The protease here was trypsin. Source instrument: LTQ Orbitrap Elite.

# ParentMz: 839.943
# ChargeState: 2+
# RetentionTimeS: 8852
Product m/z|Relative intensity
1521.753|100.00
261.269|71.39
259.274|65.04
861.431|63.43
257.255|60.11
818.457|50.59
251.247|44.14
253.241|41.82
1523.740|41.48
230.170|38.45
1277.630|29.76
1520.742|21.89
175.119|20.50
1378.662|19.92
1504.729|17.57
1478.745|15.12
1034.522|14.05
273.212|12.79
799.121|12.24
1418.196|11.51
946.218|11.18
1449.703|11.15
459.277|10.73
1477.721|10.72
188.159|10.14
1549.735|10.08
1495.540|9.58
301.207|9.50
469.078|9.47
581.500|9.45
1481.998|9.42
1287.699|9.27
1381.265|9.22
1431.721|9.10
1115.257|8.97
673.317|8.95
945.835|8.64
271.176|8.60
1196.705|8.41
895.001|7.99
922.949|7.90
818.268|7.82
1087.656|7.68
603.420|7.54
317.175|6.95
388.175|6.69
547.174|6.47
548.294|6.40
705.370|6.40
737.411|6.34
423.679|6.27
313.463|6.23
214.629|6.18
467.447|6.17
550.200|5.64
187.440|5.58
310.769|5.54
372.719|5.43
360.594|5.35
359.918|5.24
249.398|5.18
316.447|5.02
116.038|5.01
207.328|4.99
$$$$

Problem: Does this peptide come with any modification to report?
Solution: Yes. The peptide carries the following: a TMT 6/10/11-plex tag on the N-terminus.

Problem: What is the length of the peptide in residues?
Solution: Length: 13 residues.

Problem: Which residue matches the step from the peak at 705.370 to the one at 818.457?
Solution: Observed 113.087, residue mass 113.084, matched to leucine or isoleucine (L/I).

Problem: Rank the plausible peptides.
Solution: [TMT6plex]-ATGWTDINTAMLR [very strong]

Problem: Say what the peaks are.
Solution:
861.43,b6
818.46,y7
230.17,cleaved tag
1277.63,y11
175.12,y1
1034.52,y9
273.21,a1
459.28,b3
301.21,b1
271.18,y2-NH3
705.37,y6

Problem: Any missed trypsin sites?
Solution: No missed cleavages.

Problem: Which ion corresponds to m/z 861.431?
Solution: m/z 861.431: b6, the first 6 residues (ATGWTD), charge 1+.

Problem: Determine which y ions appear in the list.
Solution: y1, y6, y7, y9 and y11.